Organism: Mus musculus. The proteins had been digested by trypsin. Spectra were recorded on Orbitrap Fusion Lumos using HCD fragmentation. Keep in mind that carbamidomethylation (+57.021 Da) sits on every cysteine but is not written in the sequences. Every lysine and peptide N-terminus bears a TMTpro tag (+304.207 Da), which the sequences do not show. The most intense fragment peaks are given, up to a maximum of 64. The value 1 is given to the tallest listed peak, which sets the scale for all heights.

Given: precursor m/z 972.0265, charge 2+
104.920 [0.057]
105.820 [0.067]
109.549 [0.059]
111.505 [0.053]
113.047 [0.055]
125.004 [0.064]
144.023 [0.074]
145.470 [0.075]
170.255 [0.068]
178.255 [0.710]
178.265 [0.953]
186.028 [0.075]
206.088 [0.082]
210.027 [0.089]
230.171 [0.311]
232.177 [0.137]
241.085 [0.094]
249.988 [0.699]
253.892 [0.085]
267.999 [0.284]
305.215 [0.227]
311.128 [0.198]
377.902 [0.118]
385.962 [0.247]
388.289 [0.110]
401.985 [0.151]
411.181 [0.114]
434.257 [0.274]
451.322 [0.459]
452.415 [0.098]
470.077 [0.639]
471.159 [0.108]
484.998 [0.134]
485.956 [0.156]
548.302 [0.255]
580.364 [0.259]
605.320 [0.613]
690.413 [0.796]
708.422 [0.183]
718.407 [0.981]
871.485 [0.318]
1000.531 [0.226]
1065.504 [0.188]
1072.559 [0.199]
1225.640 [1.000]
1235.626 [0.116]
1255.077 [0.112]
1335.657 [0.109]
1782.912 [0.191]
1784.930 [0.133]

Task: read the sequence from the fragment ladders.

The neutral mass calculated from the precursor m/z 972.0265 and charge 2+ is 1942.038 Da.

Stepping through the y ions from the C-terminus, beginning from water plus a proton (19.018):
y1 451.322: +432.304 = K(+304.21)
y2 580.364: +129.042 = E
y3 708.422: +128.058 = Q
y4 871.485: +163.063 = Y
y5 1000.531: +129.046 = E
y7 1225.640: +225.109 = a gap consistent with P + Q
Remaining mass between the last y ion and MH+: 717.41 = an open gap

Reading from the N-terminal end, the b series starts at a proton (1.007):
b1 434.257: +433.250 = E with the terminal +304.21
b2 548.302: +114.045 = N
b3 605.320: +57.018 = G
b4 718.407: +113.087 = L/I
b? 1072.559: +354.152 = an open gap
b? 1235.626: +163.067 = Y
Interval from the last b ion to the full peptide (MH+ less H2O): 689.41 = an open gap

Combined: ENGL(225.109 Da)EYQEK. These steps give only the mass of each gap. Read L as L or I.

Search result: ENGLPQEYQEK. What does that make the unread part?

Gap 225.109 -> PQ (225.111)
The peptide's calculated mass is 1942.029 Da.

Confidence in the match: confident, 99%
Assigned peaks: tag ion = 305.215, b1 = 434.257, y1 = 451.322, b2 = 548.302, y2 = 580.364, b3 = 605.320, y3-H2O = 690.413, y3 = 708.422, b4 = 718.407, y4 = 871.485, y5 = 1000.531, b7 = 1072.559, y7 = 1225.640, b8 = 1235.626